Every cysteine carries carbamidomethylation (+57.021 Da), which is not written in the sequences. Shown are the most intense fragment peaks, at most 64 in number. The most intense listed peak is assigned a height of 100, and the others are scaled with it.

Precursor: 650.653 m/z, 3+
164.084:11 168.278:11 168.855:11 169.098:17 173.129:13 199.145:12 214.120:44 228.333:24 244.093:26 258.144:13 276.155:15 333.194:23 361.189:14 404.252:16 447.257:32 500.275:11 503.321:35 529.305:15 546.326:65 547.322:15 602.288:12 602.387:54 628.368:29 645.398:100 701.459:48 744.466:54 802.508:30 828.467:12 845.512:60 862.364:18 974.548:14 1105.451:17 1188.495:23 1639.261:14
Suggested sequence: AAAFEDQENETVVVK(+43.01)EK
Confidence: 90%
Other contenders: none found
Modifications: carbamylation on K15
Molecular formula: C83H132N22O32
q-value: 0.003
Source protein: Talin-1 (Tln1, P26039)
Organism: Mus musculus
Measured neutral mass: 1948.937 Da
Order taken from the database: E5-E8, E16-K17
Fragment matches: 276.155 = y2, 447.257 = y3, 546.326 = y4, 645.398 = y5, 744.466 = y6, 845.512 = y7, 974.548 = y8, 214.120 = b3, 361.189 = b4, 862.364 = b8, 1105.451 = b10, 258.144 = y2-H2O, 529.305 = y4-NH3, 628.368 = y5-NH3, 1188.495 = b11-H2O, 333.194 = a4, 199.145 = int VV, 244.093 = int DQ

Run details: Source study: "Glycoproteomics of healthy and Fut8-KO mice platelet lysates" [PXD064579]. Organism: Mus musculus. Sample details: material: platelet lysate; extract: HILIC glycopeptide enrichment of tryptic peptides. The enzyme used for digestion was trypsin. The spectra come from Orbitrap Exploris 480, and fragmentation was by HCD.